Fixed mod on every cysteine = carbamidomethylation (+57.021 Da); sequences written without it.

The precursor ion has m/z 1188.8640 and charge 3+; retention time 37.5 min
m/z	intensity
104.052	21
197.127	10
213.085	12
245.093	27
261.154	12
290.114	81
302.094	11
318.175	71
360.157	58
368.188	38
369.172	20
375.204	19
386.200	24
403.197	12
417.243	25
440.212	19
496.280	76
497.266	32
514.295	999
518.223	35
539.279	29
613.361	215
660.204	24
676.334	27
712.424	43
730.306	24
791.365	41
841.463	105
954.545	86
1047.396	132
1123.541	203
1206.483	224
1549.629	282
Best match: SAMLDPDVQVHDANDDLDDADDQDLEVVPVGNK
Estimated confidence: 90%
Alternative assignments: n/a
Calculated monoisotopic mass: 3563.5846 Da; Precursor error: -4.0 ppm; Intensity explained: 65%; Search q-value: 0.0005; Measured neutral mass: 3563.570 Da; Residues whose order the peaks leave open: S1-M3, P6-D7, V8-D24, N32-K33
Identified fragments: immonium M 104.052, int VP 197.127, int DP 213.085, y2 261.154, b3 290.114, int DDA 302.094, y3 318.175, int MLD 360.157, int PVGN 368.188, a4 375.204, b4 403.197, y4 417.243, int PDVQ 440.212, y5-NH3 497.266, y5 514.295, b5 518.223, int PDVQV 539.279, y6 613.361, int PDVQVH 676.334, y7 712.424, b7 730.306, y8 841.463, y9 954.545

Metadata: Biological source: Polytomella sp. SAG 198.80. The sample: strain: SAG 198.80; material: cells; medium: HAP medium with acetate (1 gC/L); time: exponential growth phase. The protease used was trypsin. Acquisition instrument: Q Exactive HF.